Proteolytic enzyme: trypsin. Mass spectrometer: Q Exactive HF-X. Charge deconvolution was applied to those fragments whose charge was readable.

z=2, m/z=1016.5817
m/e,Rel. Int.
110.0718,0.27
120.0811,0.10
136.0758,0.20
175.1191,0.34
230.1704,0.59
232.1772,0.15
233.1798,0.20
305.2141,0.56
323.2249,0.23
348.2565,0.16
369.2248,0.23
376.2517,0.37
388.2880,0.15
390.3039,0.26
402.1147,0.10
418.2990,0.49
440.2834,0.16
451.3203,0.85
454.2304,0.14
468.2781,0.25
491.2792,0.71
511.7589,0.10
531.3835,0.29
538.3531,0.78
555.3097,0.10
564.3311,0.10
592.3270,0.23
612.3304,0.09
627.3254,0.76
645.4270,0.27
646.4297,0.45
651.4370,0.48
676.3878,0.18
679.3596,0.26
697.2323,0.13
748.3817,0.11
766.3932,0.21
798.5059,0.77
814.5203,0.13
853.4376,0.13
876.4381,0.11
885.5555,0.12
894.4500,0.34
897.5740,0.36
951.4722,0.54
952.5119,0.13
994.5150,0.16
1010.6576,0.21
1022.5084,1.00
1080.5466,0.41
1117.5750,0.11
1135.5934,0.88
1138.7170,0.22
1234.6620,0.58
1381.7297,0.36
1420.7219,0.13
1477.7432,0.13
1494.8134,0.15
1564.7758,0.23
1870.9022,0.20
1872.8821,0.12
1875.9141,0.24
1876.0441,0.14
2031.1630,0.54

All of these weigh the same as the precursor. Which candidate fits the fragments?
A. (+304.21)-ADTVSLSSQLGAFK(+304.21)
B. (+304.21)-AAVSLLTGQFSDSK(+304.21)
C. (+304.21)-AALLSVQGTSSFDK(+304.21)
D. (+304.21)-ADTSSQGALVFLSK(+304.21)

D, namely (+304.21)-ADTSSQGALVFLSK(+304.21). b and y ions matched in the spectrum: 4 for A, 4 for B, 2 for C and 19 for D.

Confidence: 0.99
Marked peaks:
451.3203: y1
538.3531: y2
651.4370: y3
798.5059: y4
897.5740: y5
1010.6576: y6
1138.7170: y8
376.2517: b1
491.2792: b2
592.3270: b3
679.3596: b4
766.3932: b5
894.4500: b6
951.4722: b7
1022.5084: b8
1135.5934: b9
1234.6620: b10
1381.7297: b11
1494.8134: b12
748.3817: b5-H2O
876.4381: b6-H2O
1117.5750: b9-H2O
348.2565: a1
564.3311: a3
994.5150: a8
120.0811: immonium F
305.2141: whole tag